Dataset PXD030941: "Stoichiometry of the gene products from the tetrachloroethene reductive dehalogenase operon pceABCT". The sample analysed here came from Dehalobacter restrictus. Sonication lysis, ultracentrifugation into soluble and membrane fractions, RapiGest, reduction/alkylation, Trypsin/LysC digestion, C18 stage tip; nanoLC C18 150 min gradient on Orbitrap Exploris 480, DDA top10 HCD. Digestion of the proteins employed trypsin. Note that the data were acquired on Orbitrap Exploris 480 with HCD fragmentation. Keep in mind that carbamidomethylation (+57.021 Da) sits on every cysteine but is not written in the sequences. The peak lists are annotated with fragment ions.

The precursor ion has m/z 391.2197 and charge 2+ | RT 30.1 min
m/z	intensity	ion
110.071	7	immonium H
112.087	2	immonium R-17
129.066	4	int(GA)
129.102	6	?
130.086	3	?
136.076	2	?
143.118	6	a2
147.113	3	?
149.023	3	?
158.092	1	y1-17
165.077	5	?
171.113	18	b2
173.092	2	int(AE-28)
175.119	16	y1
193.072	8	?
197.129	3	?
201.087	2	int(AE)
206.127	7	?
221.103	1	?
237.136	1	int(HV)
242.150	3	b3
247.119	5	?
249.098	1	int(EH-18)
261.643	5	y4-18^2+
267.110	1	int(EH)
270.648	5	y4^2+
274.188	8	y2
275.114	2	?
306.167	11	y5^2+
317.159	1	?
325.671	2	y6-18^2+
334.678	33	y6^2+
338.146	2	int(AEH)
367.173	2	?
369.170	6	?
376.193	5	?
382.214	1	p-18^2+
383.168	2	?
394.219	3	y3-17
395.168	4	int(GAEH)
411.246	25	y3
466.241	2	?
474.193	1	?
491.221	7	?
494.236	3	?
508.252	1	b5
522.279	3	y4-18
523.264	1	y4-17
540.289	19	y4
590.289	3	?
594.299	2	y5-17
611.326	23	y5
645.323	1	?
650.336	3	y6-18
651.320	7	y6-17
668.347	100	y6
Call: LGAEHVR
Certainty: 0.99
Modified residues: none; Calculated monoisotopic mass: 780.4242 Da; Error: +0.8 ppm; Cleavages seen: 6 of 6; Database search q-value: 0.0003; From protein: Phosphopentomutase (deoB, A0A857DIV3); Residues: 136-142; Neutral mass: 780.425 Da; Order not fixed by the main ion series: none